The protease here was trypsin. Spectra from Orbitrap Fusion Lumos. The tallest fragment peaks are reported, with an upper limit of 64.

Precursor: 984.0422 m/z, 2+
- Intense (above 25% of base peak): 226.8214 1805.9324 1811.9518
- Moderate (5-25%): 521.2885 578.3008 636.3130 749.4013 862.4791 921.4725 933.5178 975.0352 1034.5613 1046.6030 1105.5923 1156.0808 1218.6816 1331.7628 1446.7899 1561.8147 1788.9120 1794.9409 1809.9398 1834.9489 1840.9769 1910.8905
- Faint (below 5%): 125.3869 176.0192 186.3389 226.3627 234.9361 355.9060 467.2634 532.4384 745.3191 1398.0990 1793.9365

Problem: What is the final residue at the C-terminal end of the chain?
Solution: Arginine [R].

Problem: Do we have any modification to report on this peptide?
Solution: Yes, it is modified: a TMTpro tag on the N-terminus.

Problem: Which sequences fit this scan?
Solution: [TMTpro]-TDDILAILTEQQFR
Confidence: almost certain, 99%

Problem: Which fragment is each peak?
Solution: b2 = 521.2885 | y4 = 578.3008 | b3 = 636.3130 | b4 = 749.4013 | b5 = 862.4791 | y7 = 921.4725 | b6 = 933.5178 | parent-H2O^2 = 975.0352 | y8 = 1034.5613 | b7 = 1046.6030 | y9 = 1105.5923 | y10 = 1218.6816 | y11 = 1331.7628 | y12 = 1446.7899 | y13 = 1561.8147

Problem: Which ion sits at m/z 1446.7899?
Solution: Peak m/z 1446.7899 -> y12: the last 12 residues (DILAILTEQQFR), charge 1+.

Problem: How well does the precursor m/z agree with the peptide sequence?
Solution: Referenced to the computed m/z of 984.0421, the error is +0.1 ppm.

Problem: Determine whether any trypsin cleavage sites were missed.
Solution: None were missed.